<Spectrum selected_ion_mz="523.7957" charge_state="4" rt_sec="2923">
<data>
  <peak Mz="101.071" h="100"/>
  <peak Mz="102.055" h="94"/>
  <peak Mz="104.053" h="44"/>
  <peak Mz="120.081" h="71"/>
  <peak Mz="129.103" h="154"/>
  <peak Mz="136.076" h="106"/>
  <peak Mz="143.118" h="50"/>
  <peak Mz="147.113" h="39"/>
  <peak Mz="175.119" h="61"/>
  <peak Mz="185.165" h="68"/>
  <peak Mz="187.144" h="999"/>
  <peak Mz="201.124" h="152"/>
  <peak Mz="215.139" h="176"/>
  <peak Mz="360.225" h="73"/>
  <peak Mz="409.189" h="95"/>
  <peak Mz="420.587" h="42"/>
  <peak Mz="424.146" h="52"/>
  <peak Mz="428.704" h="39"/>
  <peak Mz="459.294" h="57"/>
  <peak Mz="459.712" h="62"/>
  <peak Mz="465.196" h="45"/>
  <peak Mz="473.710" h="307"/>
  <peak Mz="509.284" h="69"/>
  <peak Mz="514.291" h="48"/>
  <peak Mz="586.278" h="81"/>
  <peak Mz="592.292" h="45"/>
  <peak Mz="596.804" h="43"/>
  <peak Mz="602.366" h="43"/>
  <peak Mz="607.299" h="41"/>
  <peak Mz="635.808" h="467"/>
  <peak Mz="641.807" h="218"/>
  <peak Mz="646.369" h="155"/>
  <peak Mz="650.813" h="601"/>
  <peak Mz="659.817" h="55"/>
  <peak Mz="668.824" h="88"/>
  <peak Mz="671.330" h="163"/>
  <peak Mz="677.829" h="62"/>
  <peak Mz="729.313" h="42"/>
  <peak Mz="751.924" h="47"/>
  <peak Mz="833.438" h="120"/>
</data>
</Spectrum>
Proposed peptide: TRKYTEVKPALTNMVAAAK
Posterior probability: 60%
Observed mass: 2091.154 Da
Peak annotations: 129.103 [y1-H2O]; 201.124 [y2-NH3]; 136.076 [imm. Y]; 102.055 [imm. E]; 360.225 [y4]; 459.294 [y5]; 751.924 [b13²⁺]; 104.053 [imm. M]; 147.113 [y1]

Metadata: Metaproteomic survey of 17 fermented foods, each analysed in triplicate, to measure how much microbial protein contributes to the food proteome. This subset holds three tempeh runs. Recorded for this sample: material: tempeh; extract: SDS lysate, S-Trap tryptic peptides. Digestion protease: trypsin. Fragment spectra were generated by HCD and measured on Orbitrap Exploris 480.